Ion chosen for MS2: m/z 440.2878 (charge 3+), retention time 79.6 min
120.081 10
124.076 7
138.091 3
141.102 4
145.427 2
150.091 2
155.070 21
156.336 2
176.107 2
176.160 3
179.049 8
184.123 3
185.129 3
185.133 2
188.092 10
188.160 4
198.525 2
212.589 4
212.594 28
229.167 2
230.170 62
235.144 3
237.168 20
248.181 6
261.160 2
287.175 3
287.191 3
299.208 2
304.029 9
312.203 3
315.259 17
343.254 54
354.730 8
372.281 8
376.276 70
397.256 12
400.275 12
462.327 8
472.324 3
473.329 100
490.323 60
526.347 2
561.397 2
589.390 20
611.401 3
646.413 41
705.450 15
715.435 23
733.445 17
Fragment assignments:
376.28	y1 +K[+229.1629]
473.33	y2 +P
237.17	y2^2+
343.25	b1 +[+229.1629]-L
490.32	b2 +F
589.39	b3 +V
646.41	b4 +G
733.45	b5 +S
715.44	b5-18
315.26	a1
462.33	a2
561.40	a3
705.45	a5
120.08	immonium F
230.17	cleaved tag
Assignment: [+229.1629]-LFVGSIPK[+229.1629]
Confidence in the match: almost certain
Modified residues: a TMT 6/10/11-plex tag on the N-terminus and a TMT 6/10/11-plex tag on K8
Molecular formula: C58[13C]8H109N11[15N]2O14
Monoisotopic mass: 1317.8426 Da
Precursor mass error: -0.8 ppm
Backbone bonds with an ion: 7 of 7
Order not fixed by the main ion series: none

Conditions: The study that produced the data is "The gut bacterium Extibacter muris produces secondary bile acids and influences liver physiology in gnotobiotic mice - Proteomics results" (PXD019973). The sample comes from Mus musculus. Sample conditions: material: liver. Proteolytic enzyme: trypsin. Spectra were acquired on Q Exactive HF.